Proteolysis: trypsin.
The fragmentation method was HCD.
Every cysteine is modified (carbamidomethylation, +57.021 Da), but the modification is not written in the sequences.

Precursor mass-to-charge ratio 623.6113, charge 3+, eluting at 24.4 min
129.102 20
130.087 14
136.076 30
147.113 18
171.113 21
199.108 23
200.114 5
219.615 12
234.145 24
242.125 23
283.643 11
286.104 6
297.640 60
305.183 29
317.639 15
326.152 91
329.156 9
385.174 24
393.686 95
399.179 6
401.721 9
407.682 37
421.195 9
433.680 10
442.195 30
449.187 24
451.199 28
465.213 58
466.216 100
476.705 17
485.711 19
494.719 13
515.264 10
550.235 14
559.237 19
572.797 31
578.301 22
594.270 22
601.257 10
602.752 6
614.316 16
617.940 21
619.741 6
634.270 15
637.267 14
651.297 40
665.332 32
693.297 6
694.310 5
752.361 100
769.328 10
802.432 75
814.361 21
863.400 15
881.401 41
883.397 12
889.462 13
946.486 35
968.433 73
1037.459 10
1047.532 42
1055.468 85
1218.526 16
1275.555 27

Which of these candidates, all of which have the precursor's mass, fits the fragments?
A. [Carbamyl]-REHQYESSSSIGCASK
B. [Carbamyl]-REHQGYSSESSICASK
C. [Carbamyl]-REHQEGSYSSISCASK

B fits best.

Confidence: 0.99
Annotation:
- y7, 752.361
- b3, 466.216
- b5^2, 326.152
- y10, 1055.468
- y9, 968.433
- b4^2, 297.640
- y4, 465.213
- y8, 881.401
- b5, 651.297
- b6^2, 407.682
- y6, 665.332
- b7-H2O^2, 442.195
- imm Y, 136.076
- y3, 305.183
- b7^2, 451.199
- y12, 1275.555
- b3-NH3, 449.187
- y2, 234.145
- y5, 578.301
- b4, 594.270
- b6, 814.361
- precursor-NH3^3, 617.940
- y1-H2O, 129.102
- b9^2, 559.237
- b8-H2O^2, 485.711
- y1, 147.113
- y11, 1218.526
- y8-H2O, 863.400
- b5-NH3^2, 317.639
- b5-NH3, 634.270
- y1-NH3, 130.087
- b11-H2O^2, 637.267
- b9-H2O^2, 550.235
- b8^2, 494.719
- y10-H2O, 1037.459
- y11-NH3^2, 601.257
- b2, 329.156
- b10^2, 602.752
- y13-H2O^2, 693.297
- b1, 200.114